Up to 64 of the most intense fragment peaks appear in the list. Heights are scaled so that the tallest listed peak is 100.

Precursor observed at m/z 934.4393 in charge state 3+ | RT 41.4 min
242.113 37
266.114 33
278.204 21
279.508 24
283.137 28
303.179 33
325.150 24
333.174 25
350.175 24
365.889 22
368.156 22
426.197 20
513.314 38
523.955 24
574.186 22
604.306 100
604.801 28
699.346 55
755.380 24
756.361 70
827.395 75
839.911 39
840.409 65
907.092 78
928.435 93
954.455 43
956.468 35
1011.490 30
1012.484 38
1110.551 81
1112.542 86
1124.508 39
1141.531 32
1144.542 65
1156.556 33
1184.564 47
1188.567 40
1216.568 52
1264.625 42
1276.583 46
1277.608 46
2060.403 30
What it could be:
- QGPSGSP(ox)GERGPPGP(ox)M(ox)GPP(ox)GLAGPP(ox)GEAGR 0.20
- QGPSGSP(ox)GERGPP(ox)GPM(ox)GPP(ox)GLAGP(ox)PGEAGR 0.10
- QGPSGSP(ox)GERGPP(ox)GP(ox)MGPP(ox)GLAGP(ox)PGEAGR 0.05
- another sequence or form 0.65
Precursor neutral mass: 2800.296 Da
Fragment matches, taking the likeliest candidate:
ion	m/z
y3	303.179
y7	699.346
y7++	350.175
y8	756.361
y9	827.395
y12	1110.551
y13++	604.306
y14	1264.625
y18++	839.911
y24++	1144.542
y26++	1216.568
b3	283.137
b14	1277.608
y24-CH4SO++	1112.542
y26-CH4SO++	1184.564
b3-NH3	266.114
b28-H2O++	1276.583
parent-H2O+++	928.435
internal-GPS	242.113
internal-GPP(ox)G	325.150
y18++ M+1	840.409

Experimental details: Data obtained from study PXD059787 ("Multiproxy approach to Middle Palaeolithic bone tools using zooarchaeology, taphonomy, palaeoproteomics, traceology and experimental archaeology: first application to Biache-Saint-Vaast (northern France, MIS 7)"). Middle Palaeolithic bone tools from an archaeological site in northern France were studied with a combined zooarchaeological, taphonomic, palaeoproteomic, use-wear and experimental approach. Palaeoproteomics was used to identify the animal taxa (bovids, rhinoceroses, cervids) chosen as raw material for the tools. Each run is one archaeological bone specimen. Peptides were generated by digestion with trypsin. These are HCD spectra.